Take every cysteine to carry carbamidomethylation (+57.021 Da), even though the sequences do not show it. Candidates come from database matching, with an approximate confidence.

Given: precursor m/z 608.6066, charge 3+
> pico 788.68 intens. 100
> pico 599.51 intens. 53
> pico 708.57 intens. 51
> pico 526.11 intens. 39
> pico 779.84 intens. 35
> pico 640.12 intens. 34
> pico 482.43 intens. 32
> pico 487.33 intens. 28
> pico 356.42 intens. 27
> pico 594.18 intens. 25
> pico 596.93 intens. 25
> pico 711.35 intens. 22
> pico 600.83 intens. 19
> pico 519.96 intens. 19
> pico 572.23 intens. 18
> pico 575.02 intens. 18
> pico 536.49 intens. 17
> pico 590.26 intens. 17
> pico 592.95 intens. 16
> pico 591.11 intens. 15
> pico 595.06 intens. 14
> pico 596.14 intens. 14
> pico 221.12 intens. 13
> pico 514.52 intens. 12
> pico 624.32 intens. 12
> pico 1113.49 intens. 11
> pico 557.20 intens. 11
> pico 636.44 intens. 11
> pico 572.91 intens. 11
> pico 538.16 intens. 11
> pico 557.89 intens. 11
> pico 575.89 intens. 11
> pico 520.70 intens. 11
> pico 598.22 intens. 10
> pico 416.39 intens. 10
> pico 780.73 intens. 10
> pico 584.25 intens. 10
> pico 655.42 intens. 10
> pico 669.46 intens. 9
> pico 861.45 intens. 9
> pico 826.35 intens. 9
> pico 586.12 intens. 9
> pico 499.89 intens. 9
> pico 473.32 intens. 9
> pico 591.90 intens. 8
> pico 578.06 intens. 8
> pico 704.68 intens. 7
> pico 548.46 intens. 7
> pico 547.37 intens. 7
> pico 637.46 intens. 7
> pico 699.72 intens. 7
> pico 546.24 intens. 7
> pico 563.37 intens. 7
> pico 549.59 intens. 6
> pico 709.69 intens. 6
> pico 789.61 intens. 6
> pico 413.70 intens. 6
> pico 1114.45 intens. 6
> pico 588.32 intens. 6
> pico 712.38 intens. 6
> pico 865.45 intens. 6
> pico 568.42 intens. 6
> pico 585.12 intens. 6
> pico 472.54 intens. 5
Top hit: TFCHWEHDSHAQLR - 0.99
PTMs: only the fixed ones; Chemical formula: C79H110N26O23S; Matched intensity: 50%; Backbone bonds with an ion: 10 of 13; Species: Mus musculus; Precursor neutral mass: 1822.798 Da
Assignments: a2 221.12, y6 2+ 356.42, y7 2+ 413.70, y3 416.39, y8 2+ 482.43, y4 487.33, b7 2+ 499.89, y12 3+ 526.11, b4 546.24, b8 2+ 557.20, y13 3+ 575.02, b9 2+ 600.83, y5 624.32, y10 2+ 640.12, b10 2+ 669.46, b11 2+ 704.68, y11 2+ 708.57, y6 711.35, y6 isotope 712.38, y12 2+ 788.68, y7 826.35, b6 861.45, b8 1113.49, b8 isotope 1114.45

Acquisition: The sample originates from Mus musculus. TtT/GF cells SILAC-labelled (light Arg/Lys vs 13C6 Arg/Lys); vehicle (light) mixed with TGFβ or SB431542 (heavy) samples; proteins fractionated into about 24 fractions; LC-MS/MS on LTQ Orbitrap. Sample details: strain: TtT/GF; material: cultured cells; silac mix: vehicle (light) and TGFβ (heavy); fraction: fraction 14. Peptides were produced with trypsin as the protease. Spectra from LTQ Orbitrap. MS2 resolution: low (0.5 m/z tolerance).